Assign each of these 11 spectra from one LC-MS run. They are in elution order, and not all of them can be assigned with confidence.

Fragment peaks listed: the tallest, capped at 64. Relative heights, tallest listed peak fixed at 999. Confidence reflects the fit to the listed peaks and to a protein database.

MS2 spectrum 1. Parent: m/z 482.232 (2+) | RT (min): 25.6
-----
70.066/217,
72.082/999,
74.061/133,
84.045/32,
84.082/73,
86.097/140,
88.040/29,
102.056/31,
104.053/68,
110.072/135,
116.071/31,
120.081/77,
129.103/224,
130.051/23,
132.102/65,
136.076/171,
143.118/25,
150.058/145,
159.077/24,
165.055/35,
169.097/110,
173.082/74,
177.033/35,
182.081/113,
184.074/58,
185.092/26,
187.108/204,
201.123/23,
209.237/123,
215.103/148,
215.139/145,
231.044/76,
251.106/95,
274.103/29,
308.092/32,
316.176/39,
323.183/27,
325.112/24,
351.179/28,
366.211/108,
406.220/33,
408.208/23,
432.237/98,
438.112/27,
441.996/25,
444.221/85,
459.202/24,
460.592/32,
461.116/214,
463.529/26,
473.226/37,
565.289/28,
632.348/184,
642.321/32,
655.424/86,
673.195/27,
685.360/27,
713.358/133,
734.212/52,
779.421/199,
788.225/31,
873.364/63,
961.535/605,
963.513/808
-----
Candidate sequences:
* SRAEPTATM: 65%
Matched peaks:
- y1, 150.058
- y2, 251.106
- b4, 444.221
- b6, 642.321
- b7, 713.358
- a7, 685.360
- prec-H2O 2+, 473.226
- imm(P), 70.066
- imm(T), 74.061
- imm(E-H2O), 84.045
- imm(E), 102.056
- imm(M), 104.053

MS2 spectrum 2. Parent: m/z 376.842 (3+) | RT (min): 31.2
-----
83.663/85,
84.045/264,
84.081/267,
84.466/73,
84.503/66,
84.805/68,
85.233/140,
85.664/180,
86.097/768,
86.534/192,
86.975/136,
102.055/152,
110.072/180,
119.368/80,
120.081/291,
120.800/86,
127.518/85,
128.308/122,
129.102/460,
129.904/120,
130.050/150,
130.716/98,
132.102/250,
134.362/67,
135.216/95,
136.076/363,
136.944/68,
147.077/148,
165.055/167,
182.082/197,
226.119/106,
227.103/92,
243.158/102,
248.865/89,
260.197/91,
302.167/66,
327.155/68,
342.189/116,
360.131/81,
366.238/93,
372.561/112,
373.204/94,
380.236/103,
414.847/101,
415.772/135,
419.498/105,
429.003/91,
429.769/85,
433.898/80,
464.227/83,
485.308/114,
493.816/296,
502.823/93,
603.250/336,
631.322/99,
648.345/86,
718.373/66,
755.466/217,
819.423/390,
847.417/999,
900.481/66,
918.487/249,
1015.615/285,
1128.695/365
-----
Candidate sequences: no reliable match

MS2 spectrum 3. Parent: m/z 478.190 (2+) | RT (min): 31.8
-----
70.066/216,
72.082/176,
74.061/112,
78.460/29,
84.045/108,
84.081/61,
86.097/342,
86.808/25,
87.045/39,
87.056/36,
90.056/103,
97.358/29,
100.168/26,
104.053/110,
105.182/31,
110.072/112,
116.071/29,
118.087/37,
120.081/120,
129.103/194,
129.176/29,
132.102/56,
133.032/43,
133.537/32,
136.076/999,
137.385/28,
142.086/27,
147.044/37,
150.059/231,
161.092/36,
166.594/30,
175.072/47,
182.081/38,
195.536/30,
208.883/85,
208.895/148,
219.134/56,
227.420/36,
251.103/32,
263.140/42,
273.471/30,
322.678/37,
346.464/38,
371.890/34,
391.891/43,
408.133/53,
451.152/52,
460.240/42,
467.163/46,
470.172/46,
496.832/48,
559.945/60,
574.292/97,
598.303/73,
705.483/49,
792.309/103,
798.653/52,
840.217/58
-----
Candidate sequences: no peptide assigned

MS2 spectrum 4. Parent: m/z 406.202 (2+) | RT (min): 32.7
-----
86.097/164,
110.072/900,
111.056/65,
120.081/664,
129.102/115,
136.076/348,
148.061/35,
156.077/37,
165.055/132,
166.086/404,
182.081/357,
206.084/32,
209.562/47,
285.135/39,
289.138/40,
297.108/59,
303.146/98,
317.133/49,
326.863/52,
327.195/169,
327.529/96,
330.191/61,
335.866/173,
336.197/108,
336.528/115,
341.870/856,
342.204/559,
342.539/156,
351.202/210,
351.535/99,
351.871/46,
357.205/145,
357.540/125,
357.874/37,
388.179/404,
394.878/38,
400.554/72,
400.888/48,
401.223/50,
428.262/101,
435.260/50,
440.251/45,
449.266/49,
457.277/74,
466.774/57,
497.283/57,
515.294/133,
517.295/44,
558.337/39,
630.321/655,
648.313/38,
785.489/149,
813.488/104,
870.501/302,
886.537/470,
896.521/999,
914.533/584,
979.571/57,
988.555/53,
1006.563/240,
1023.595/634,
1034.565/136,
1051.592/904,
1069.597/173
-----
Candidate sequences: no reliable match

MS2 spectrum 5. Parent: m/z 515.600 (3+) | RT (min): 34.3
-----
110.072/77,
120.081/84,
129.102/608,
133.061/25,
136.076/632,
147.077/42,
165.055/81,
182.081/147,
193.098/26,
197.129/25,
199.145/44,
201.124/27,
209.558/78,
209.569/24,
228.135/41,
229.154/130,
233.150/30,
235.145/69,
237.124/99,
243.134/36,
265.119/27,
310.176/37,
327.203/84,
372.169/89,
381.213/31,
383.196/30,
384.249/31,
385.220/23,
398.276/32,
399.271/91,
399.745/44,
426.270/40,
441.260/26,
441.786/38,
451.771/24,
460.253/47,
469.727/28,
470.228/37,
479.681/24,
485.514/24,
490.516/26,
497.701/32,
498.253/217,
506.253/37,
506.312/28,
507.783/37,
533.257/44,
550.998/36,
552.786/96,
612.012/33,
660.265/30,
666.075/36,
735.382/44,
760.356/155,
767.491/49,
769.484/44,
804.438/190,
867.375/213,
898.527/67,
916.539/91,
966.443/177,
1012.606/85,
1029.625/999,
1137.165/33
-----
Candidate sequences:
* YTEHAHQVVVAKY: 98%
Mods: none
Matched peaks:
- y1, 182.081
- y2, 310.176
- y3, 381.213
- b2, 265.119
- b7, 867.375
- b8, 966.443
- b9 2+, 533.257
- y2-NH3 2+, 147.077
- a2, 237.124
- internal QVV, 327.203
- internal VVAK, 398.276
- internal QVVV, 426.270
- imm(H), 110.072
- imm(Y), 136.076

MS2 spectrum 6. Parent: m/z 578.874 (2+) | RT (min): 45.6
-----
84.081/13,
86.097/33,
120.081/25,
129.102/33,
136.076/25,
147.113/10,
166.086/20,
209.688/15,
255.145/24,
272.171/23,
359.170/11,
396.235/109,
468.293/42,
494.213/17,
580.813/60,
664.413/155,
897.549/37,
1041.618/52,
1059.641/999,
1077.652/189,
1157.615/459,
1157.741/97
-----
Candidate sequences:
* GRITVEKIIK: 55%
Matched peaks:
- y1, 147.113
- b8, 897.549
- y1-H2O, 129.102
- imm(K-NH3), 84.081
- imm(L/I), 86.097

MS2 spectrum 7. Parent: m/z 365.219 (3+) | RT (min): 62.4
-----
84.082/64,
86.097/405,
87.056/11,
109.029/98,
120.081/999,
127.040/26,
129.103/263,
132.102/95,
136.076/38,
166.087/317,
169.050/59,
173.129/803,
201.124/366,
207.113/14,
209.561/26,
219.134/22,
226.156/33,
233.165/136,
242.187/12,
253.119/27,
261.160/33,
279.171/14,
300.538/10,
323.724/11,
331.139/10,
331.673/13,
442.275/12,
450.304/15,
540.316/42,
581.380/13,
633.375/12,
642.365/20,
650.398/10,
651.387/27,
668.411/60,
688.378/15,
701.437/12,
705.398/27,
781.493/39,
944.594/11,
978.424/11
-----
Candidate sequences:
* SLGGKPKLFF: 90%
Mods: none
Matched peaks:
- y1, 166.087
- y5, 651.387
- b2, 201.124
- b6, 540.316
- b7, 668.411
- b8, 781.493
- b7-H2O, 650.398
- a2, 173.129
- internal KP, 226.156
- internal LF-CO, 233.165
- internal KL, 242.187
- internal LF, 261.160
- imm(K-NH3), 84.082
- imm(L/I), 86.097
- imm(F), 120.081

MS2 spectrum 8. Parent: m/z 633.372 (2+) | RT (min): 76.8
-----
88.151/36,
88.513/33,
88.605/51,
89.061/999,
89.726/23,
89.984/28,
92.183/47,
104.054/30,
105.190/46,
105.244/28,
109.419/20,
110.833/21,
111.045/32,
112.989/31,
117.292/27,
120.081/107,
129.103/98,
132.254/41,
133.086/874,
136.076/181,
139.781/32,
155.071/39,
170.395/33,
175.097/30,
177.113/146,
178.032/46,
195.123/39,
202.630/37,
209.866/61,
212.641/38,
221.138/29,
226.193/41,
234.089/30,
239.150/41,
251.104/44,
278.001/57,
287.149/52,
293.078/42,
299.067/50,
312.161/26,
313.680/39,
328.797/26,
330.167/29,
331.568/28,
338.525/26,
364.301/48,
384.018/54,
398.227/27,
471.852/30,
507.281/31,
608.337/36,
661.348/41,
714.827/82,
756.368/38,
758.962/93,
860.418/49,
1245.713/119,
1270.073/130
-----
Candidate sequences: no peptide assigned

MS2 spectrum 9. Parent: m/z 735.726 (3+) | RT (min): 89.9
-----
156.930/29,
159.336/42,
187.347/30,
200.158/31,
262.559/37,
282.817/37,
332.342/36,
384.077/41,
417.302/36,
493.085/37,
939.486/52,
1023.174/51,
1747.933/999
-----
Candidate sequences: unassigned

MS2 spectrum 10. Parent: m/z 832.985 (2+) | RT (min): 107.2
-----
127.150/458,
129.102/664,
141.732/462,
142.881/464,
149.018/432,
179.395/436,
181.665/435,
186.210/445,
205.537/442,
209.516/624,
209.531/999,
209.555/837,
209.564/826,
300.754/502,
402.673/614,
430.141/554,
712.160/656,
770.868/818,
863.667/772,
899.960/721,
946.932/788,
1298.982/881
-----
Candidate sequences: no confident match

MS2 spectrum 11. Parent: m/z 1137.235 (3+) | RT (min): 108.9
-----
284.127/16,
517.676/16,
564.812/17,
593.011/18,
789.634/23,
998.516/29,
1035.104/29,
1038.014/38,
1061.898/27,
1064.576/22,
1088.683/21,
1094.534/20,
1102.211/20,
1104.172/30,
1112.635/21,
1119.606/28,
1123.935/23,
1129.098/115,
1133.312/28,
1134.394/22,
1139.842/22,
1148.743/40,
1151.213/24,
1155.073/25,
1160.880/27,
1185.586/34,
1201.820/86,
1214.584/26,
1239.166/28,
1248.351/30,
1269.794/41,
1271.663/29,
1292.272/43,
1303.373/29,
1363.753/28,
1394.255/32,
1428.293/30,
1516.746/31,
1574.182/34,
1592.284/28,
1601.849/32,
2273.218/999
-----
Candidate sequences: unidentified

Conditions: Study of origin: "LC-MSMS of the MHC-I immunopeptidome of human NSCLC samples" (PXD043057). Sample organism: Homo sapiens. Conditions of this sample: material: lung tumor tissue; clinical group: non-small cell lung carcinoma; extract: MHC class I immunoprecipitation (W6/32), eluted peptides. Digestion protocol: none (no protease). Spectra were acquired on orbitrap.